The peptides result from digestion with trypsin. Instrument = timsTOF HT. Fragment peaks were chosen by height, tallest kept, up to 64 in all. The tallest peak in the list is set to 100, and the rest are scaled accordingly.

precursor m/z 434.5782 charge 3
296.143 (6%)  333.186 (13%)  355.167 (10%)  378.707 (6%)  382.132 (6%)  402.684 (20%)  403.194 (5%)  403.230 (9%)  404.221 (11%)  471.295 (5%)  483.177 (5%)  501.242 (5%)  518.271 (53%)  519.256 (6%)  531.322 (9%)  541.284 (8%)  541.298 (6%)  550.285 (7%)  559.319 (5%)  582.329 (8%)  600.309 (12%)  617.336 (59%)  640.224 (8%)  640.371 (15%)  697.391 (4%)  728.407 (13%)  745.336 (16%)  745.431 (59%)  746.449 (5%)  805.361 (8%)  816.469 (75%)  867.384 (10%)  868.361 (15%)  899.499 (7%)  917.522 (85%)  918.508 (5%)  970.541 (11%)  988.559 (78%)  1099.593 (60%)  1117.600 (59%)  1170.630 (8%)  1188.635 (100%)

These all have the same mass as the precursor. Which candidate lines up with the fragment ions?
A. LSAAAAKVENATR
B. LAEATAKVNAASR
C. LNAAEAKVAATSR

B
A count of matched b and y ions gives 1 for A, 10 for B and 1 for C.

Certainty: 99%
Peaks accounted for:
  1188.64 y12+
  917.52 y9+
  988.56 y10+
  816.47 y8+
  1099.59 y11-H2O+
  617.34 y6+
  745.43 y7+
  1117.60 y11+
  518.27 y5+
  333.19 y3+
  728.41 y7-NH3+
  600.31 y6-NH3+
  970.54 y10-H2O+
  404.22 y4+
  1170.63 y12-H2O+
  899.50 y9-H2O+
  501.24 y5-NH3+